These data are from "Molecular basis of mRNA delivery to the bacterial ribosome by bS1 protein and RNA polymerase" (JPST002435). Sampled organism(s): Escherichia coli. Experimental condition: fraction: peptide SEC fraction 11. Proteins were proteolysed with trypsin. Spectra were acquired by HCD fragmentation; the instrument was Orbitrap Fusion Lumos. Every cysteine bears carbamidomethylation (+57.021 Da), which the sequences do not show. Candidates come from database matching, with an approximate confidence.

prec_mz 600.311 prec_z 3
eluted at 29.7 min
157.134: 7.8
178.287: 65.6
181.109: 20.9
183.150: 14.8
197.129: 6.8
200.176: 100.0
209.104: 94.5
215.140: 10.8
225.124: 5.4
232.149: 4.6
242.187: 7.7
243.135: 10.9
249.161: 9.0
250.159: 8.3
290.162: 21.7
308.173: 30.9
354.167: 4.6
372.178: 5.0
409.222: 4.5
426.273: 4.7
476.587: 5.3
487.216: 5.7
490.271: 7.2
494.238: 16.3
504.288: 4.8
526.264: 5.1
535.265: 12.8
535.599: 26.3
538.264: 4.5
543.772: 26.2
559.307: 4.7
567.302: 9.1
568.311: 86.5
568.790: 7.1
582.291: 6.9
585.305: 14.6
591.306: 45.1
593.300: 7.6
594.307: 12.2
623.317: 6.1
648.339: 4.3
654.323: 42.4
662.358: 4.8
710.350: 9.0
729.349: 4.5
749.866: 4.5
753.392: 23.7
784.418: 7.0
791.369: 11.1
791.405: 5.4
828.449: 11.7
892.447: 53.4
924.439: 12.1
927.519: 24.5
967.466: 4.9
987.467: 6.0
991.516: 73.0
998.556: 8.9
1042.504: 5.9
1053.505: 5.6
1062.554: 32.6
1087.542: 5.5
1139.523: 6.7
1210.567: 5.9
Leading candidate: no reliable match
Neutral mass: 1797.911 Da